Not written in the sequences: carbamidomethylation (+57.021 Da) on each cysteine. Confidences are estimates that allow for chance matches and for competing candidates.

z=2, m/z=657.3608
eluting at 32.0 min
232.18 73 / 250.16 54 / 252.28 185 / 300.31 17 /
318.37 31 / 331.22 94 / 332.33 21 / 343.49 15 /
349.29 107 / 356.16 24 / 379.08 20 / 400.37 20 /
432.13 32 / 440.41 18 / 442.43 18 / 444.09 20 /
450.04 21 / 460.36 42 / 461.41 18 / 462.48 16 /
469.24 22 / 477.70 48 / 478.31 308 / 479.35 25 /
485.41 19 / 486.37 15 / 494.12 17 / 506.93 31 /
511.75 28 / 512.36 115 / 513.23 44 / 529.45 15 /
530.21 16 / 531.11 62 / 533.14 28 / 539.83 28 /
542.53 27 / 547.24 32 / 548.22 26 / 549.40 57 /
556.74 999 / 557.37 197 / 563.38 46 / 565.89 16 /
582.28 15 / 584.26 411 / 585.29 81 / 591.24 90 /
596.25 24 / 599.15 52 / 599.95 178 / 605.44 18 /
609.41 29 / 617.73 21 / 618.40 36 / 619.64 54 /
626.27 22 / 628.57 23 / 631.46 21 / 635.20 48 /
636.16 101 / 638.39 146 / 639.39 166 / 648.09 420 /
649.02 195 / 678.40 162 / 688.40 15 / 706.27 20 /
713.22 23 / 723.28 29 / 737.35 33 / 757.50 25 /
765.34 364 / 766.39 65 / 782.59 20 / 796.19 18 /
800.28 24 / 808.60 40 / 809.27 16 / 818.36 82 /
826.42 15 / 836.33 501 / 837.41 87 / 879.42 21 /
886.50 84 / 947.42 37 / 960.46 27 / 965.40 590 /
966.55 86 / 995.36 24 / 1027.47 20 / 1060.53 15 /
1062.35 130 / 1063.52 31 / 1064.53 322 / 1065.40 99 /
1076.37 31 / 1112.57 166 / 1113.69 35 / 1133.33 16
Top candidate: DK(+6)VEASSLPEAR(+6) [high, 99%]
Modified residues: a heavy SILAC label on K2 and a heavy SILAC label on R12
Elemental formula: C42[13C]12H92N16O21
Mass error: +3.4 ppm
Share of listed intensity explained: 50%
Backbone bonds with an ion: 7 of 11
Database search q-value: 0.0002
Measured neutral mass: 1312.707 Da
Peaks accounted for: b2-H2O (232.18) | b2 (250.16) | y2 (252.28) | b3-H2O (331.22) | b3 (349.29) | y4 or b4 (478.31) | b5-H2O (531.11) | b5 (549.40) | y5 (591.24) | y11++ (599.95) | b6 (636.16) | parent-H2O++ (648.09) | y6 (678.40) | b7 (723.28) | y7 (765.34) | y7 13C (766.39) | b8-H2O or y8-H2O (818.36) | y8 or b8 (836.33) | y9-H2O (947.42) | y9 (965.40) | y9 13C (966.55) | b10 (1062.35) | b10 13C (1063.52) | y10 (1064.53) | y10 13C (1065.40)

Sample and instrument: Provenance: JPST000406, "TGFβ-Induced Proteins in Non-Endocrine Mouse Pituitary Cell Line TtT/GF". The sample under study is from Mus musculus. TtT/GF cells SILAC-labelled (light Arg/Lys vs 13C6 Arg/Lys); vehicle (light) mixed with TGFβ or SB431542 (heavy) samples; proteins fractionated into about 24 fractions; LC-MS/MS on LTQ Orbitrap. Sample conditions: strain: TtT/GF; material: cultured cells; silac mix: vehicle (light) and SB431542 TGFβ receptor I inhibitor (heavy); fraction: fraction 4. Protease used: trypsin. The spectra were recorded on LTQ Orbitrap. Fragment tolerance: 0.5 m/z.